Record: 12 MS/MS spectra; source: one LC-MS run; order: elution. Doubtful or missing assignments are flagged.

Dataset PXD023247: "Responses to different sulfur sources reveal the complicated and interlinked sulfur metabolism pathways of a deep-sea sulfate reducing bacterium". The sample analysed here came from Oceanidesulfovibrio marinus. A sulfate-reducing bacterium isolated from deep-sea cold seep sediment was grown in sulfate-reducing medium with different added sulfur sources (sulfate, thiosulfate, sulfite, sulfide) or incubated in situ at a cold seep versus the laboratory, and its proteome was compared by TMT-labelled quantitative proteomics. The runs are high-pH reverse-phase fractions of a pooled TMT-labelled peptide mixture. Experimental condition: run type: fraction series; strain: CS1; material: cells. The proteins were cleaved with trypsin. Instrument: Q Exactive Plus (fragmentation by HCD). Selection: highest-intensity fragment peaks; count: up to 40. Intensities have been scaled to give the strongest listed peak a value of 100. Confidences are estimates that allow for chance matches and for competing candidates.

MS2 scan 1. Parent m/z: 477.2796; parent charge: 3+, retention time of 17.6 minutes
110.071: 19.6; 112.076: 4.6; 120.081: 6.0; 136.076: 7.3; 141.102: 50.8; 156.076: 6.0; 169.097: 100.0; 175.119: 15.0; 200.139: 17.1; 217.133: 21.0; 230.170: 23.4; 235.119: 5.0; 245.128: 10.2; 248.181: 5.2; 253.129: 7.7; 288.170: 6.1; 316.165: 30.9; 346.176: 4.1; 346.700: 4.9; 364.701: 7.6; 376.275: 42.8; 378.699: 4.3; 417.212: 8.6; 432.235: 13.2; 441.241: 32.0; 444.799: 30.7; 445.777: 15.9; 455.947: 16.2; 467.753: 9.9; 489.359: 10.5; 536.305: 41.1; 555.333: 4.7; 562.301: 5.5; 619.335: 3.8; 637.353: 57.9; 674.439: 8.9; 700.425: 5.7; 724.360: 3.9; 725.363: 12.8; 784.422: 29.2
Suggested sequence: [TMT6plex]-IM[Oxidation]EHGQLK[TMT6plex]
P(correct): 90%
Intensity explained: 19%
Assignments:
imm(H)	110.07
intact tag	230.17
y1	376.28
b4²⁺	378.70
parent-CH4SO³⁺	455.95
y2	489.36
b3-CH4SO	555.33
b3	619.34
y4	674.44

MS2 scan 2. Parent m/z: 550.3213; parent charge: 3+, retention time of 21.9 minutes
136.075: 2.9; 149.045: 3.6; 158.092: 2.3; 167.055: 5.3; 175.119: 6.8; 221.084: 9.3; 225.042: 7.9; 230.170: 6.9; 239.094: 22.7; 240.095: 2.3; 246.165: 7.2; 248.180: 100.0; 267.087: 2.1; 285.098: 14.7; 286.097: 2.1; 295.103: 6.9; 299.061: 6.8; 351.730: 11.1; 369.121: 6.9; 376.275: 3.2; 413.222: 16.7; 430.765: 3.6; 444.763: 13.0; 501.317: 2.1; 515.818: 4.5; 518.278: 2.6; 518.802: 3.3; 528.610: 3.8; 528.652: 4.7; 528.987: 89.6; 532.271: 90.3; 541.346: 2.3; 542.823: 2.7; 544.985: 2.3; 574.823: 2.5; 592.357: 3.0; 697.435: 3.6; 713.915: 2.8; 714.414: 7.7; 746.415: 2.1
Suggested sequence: [TMT6plex]-K[TMT6plex]DADM[Oxidation]IVVAGR
P(correct): 90%
Intensity explained: 28%
Assignments:
y1-NH3	158.09
y1	175.12
intact tag	230.17
b2²⁺	351.73
b4²⁺	444.76
y5	501.32
b5²⁺	518.28
parent-CH4SO³⁺	528.99
b6²⁺	574.82
y7-CH4SO	697.44

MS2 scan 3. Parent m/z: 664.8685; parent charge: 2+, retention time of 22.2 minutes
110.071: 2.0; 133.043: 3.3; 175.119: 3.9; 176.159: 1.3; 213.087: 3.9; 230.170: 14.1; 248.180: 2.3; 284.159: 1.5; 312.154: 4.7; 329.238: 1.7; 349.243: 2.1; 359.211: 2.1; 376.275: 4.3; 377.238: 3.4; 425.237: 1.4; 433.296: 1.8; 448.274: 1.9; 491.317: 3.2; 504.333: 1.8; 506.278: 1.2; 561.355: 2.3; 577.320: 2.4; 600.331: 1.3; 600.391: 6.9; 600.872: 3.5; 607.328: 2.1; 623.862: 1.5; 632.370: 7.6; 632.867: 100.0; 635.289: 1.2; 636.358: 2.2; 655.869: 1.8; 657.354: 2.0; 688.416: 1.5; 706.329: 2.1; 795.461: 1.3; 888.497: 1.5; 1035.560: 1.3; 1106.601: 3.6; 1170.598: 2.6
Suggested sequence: [TMT6plex]-FAETM[Oxidation]AGK[TMT6plex]
P(correct): 90%
Intensity explained: 64%
Assignments:
intact tag	230.17
a1	349.24
y1	376.28
b1	377.24
y2	433.30
b2	448.27
y3	504.33
b3	577.32
parent-CH4SO²⁺	632.87
y5-CH4SO	688.42
y7-CH4SO	888.50

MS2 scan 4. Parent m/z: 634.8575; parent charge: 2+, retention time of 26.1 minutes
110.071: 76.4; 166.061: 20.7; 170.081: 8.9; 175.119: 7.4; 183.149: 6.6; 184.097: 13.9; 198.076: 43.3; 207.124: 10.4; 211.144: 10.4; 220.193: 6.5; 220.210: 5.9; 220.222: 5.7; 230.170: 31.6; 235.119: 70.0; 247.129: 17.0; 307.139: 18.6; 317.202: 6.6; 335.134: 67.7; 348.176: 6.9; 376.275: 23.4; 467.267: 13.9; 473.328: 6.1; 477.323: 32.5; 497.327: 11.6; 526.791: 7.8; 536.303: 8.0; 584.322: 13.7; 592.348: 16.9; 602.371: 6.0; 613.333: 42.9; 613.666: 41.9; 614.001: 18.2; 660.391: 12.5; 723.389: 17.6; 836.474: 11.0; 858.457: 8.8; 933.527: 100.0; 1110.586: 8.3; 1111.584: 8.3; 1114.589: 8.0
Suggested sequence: [TMT6plex]-SMATLC[Carbamidomethyl]K[TMT6plex]
P(correct): 90%
Intensity explained: 8%
Assignments:
intact tag	230.17
b1	317.20
y1	376.28
y2	536.30

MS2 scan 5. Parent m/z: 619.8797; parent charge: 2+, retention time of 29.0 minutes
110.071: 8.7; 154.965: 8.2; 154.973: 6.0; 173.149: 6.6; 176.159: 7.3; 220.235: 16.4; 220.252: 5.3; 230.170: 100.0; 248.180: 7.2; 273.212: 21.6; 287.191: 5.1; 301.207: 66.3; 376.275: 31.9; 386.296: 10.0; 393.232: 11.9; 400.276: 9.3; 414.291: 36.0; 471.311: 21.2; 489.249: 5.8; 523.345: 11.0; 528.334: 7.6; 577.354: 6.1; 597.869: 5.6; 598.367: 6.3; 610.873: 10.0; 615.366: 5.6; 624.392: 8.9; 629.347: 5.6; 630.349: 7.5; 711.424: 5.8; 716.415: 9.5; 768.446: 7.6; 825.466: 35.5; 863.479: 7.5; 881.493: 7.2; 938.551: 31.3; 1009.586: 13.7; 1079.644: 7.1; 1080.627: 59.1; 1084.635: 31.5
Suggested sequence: [TMT6plex]-GAAVSTFK[TMT6plex]
P(correct): 99%
Intensity explained: 30%
Assignments:
intact tag	230.17
b1	287.19
y1	376.28
y2	523.35
b4	528.33
parent-H2O²⁺	610.87
b5	615.37
y3	624.39
y4	711.42
b6	716.42
b7	863.48

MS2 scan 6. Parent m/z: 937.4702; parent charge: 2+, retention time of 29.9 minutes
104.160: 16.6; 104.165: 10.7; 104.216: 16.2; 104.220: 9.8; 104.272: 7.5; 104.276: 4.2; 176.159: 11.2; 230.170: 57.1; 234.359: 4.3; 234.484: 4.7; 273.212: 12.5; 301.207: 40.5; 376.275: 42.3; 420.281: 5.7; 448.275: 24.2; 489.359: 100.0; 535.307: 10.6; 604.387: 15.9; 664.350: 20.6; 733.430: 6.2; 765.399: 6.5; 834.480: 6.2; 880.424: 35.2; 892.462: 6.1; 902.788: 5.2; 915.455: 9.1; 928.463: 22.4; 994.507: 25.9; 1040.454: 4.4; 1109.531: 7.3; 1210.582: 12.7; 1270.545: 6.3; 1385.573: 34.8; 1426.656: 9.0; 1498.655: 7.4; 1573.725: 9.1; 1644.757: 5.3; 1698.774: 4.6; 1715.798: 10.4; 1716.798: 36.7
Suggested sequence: [TMT6plex]-AFSETDC[Carbamidomethyl]TEDLK[TMT6plex]
P(correct): 99%
Intensity explained: 76%
Assignments:
intact tag	230.17
a1	273.21
b1	301.21
y1	376.28
a2	420.28
b2	448.28
y2	489.36
b3	535.31
y3	604.39
b4	664.35
y4	733.43
b5	765.40
y5	834.48
b6	880.42
parent-H2O²⁺	928.46
y6	994.51
b7	1040.45
y7	1109.53
y8	1210.58
b9	1270.55
b10	1385.57
y10	1426.66
b11	1498.66
y11	1573.73

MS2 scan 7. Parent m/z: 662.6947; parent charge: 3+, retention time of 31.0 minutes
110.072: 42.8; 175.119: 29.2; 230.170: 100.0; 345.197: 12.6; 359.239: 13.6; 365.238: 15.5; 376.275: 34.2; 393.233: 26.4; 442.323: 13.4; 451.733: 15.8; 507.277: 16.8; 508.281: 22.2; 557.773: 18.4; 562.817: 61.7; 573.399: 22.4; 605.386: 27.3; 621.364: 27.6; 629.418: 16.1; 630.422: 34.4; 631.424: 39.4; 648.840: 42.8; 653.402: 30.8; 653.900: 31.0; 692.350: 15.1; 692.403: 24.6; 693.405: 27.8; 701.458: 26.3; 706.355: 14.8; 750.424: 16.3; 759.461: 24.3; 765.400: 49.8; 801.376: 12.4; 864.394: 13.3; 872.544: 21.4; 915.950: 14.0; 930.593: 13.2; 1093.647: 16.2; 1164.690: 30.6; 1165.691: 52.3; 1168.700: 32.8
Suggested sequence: [TMT6plex]-VLYPGLPDHPGHDIAR
P(correct): 99%
Intensity explained: 32%
Assignments:
imm(H)	110.07
y1	175.12
intact tag	230.17
y3	359.24
b2	442.32
y8²⁺	451.73
y10²⁺	557.77
b3	605.39
b5	759.46
y7	765.40
b6	872.54

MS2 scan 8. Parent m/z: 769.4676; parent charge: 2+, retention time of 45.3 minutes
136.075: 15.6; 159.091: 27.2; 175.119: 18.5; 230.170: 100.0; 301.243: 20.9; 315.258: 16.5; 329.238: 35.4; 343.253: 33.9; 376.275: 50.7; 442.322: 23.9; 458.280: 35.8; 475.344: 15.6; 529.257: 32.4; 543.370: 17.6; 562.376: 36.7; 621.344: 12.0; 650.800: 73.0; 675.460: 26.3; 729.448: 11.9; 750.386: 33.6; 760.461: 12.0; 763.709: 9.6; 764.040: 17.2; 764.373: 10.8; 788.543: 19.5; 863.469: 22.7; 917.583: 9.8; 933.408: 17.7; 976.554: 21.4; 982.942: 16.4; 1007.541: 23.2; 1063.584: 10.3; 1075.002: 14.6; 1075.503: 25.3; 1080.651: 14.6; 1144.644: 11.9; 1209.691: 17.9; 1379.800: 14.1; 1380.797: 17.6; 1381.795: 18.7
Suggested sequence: [TMT6plex]-VEYEILSVK[TMT6plex]
P(correct): 99%
Intensity explained: 54%
Assignments:
imm(Y)	136.08
intact tag	230.17
a1	301.24
b1	329.24
y1	376.28
b2	458.28
y2	475.34
y3	562.38
b3	621.34
y4	675.46
b4	750.39
parent-H2O²⁺	760.46
y5	788.54
b5	863.47
y6	917.58
b6	976.55
b7	1063.58
y7	1080.65
b8-H2O	1144.64
y8	1209.69

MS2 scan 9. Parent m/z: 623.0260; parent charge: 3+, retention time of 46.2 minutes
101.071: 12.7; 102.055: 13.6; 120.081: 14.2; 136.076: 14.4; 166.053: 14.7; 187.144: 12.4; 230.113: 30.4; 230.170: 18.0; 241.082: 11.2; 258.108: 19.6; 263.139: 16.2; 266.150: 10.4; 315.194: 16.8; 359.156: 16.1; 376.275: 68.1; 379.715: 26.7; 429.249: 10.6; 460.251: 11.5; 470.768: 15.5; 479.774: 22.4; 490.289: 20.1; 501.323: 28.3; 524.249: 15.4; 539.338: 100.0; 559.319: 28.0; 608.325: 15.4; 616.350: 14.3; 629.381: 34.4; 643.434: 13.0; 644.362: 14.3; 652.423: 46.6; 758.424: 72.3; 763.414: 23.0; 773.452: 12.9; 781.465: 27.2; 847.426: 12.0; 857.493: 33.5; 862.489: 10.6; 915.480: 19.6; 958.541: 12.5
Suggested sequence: [TMT6plex]-SALQEVTQELYK[TMT6plex]
P(correct): 99%
Intensity explained: 59%
Assignments:
imm(Q)	101.07
imm(E)	102.06
imm(Y)	136.08
internal-TQ	230.11
intact tag	230.17
internal-QE	258.11
internal-TQE	359.16
y1	376.28
b3	501.32
y2	539.34
b4	629.38
y3	652.42
b5	758.42
y4	781.47
b6	857.49
b7	958.54

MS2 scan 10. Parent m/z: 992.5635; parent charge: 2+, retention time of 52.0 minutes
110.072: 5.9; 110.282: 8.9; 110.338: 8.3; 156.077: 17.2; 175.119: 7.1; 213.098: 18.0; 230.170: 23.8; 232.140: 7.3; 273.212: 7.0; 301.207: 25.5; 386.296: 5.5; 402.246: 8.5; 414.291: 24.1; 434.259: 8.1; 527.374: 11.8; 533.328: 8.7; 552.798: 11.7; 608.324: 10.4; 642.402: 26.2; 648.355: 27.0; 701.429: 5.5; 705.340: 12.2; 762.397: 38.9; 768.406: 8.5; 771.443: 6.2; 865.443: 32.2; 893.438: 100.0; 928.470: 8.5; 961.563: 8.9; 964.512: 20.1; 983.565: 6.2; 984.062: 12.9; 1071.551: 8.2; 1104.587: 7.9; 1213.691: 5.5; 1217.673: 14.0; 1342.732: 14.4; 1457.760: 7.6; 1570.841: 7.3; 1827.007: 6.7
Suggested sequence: [TMT6plex]-AILDENGEIVSIVGIGR
P(correct): 90%
Intensity explained: 37%
Assignments:
y1	175.12
intact tag	230.17
y2	232.14
a1	273.21
b1	301.21
a2	386.30
y4	402.25
b2	414.29
b3	527.37
b4	642.40
y7	701.43
b5	771.44
parent-H2O²⁺	983.57
parent-NH3²⁺	984.06
b8	1071.55
y12	1213.69
y13	1342.73
y14	1457.76
y15	1570.84

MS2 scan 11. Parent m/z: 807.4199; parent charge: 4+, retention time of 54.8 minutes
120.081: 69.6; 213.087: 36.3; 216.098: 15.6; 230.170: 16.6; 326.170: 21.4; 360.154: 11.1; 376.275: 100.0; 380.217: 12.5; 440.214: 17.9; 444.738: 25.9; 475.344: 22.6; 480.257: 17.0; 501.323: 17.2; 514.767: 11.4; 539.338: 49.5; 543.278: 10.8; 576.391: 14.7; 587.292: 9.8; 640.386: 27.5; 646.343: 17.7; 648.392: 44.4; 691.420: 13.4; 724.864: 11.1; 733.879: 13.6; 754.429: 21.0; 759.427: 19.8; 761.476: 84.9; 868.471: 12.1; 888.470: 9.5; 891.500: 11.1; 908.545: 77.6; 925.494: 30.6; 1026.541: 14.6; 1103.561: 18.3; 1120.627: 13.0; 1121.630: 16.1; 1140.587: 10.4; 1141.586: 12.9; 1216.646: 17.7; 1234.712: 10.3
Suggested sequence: [TMT6plex]-AMDVIEASGLPYVMGPM[Oxidation]GTAVEADTVK[TMT6plex]
P(correct): 45%
Close rivals: [TMT6plex]-AMDVIEASGLPYVM[Oxidation]GPMGTAVEADTVK[TMT6plex] (40%)
Same sequence; the site is what is uncertain.
Assignments (first sequence):
internal-ASG	216.10
intact tag	230.17
y1	376.28
y2	475.34
y3	576.39
b4	646.34
y4	691.42
b5	759.43
b6	888.47
y6	891.50
b9	1103.56
b10	1216.65

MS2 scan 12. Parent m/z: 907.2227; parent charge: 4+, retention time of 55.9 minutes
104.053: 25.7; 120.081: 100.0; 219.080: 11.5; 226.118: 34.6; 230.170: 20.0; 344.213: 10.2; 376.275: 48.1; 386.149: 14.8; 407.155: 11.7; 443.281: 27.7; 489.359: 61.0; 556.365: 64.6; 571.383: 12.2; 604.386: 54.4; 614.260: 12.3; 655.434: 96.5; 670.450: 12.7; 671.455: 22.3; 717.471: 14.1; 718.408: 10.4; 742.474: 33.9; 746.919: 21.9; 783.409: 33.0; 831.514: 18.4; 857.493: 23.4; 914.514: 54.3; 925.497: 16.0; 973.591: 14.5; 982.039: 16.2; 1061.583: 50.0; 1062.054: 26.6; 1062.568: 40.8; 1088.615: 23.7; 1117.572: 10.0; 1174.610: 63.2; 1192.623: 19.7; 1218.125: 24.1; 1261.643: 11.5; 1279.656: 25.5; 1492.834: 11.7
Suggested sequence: [TMT6plex]-NVLVSNGFMSPQC[Carbamidomethyl]LDELGPHIDAANIDLK[TMT6plex]
P(correct): 99%
Intensity explained: 75%
Assignments:
imm(M)	104.05
imm(F)	120.08
internal-MS	219.08
internal-PQ	226.12
intact tag	230.17
b1	344.21
y1	376.28
internal-PQC[Carbamidomethyl]	386.15
b2	443.28
y2	489.36
b3	556.37
y3	604.39
internal-PQC[Carbamidomethyl]LD	614.26
b4	655.43
y4	717.47
y11²⁺	718.41
y12²⁺	746.92
y19³⁺	783.41
y5	831.51
y15²⁺	925.50
y7	973.59
y16²⁺	982.04
y17²⁺	1062.05
y8	1088.62
y18-NH3²⁺	1117.57
y19²⁺	1174.61
y20²⁺	1218.13
b10-NH3	1261.64
y12	1492.83